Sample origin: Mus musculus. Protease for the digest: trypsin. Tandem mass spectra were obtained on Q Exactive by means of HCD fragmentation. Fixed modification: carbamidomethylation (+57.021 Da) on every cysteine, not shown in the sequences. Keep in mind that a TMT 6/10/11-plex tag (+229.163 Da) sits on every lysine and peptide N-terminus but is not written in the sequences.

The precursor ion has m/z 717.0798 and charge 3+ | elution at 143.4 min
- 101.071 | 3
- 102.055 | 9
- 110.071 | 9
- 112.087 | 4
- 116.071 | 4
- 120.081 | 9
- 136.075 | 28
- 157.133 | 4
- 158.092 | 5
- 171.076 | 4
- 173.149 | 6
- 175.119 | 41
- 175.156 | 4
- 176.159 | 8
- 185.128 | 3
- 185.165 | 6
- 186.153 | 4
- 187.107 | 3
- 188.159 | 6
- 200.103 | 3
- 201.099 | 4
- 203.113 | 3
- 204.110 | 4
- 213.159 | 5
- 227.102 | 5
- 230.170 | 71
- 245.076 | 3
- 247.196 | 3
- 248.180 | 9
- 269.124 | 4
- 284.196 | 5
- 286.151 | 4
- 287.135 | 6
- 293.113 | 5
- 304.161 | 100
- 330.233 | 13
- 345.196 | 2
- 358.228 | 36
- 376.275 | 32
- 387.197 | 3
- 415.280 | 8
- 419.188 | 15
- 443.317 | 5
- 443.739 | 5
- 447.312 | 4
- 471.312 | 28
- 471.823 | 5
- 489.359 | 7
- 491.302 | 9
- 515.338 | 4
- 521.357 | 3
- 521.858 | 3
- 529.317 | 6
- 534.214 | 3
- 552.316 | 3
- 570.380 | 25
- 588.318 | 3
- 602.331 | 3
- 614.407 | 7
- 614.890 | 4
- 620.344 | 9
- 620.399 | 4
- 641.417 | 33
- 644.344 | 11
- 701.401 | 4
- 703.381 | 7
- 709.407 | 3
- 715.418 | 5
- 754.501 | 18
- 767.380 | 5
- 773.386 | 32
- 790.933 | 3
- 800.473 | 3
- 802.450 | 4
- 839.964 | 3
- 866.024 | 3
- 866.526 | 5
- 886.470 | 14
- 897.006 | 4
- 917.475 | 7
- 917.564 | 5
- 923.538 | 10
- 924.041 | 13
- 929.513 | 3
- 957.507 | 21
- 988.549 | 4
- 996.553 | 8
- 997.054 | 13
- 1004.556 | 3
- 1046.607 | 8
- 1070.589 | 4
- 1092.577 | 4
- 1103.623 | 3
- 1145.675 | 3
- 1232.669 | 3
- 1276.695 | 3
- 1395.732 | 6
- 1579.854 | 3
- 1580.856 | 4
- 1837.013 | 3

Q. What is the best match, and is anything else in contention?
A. QLVAIYEVLKDDER
How sure: 0.99

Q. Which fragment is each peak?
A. 304.161 = y2, 230.170 = cleaved tag, 175.119 = y1, 358.228 = b1, 641.417 = b4, 471.312 = b2, 136.075 = imm Y, 570.380 = b3, 754.501 = b5, 419.188 = y3, 330.233 = a1, 924.041 = b12²⁺ isotope, 923.538 = b12²⁺, 102.055 = imm E, 1046.607 = b7, 1395.732 = y9, 185.165 = internal-LV-CO, 287.135 = y2-NH3, 443.317 = a2, 293.113 = internal-YE, 158.092 = y1-NH3, 213.159 = internal-LV, 284.196 = internal-LVA, 917.564 = b6, 866.526 = b11²⁺ isotope, 286.151 = y2-H2O, 1580.856 = y11 isotope, 157.133 = internal-AI-CO, 112.087 = imm R-NH3, 701.401 = internal-LKDD, 866.024 = b11²⁺, 552.316 = y7²⁺, 534.214 = y4, 588.318 = internal-KDD, 1004.556 = y6, 1579.854 = y11, 101.071 = imm Q, 1103.623 = y7, 185.128 = internal-AI, 1145.675 = b8, 1232.669 = y8, 839.964 = y12²⁺, 245.076 = internal-DE
Probably co-isolated: DLADELALVDVM(ox)EDK, 3+, precursor 717.38. Ions: 376.275 = y1, 491.302 = y2, 529.317 = b3, 620.344 = y3, 644.344 = b4, 767.380 = y4, 773.386 = b5, 886.470 = b6, 957.507 = b7, 1070.589 = b8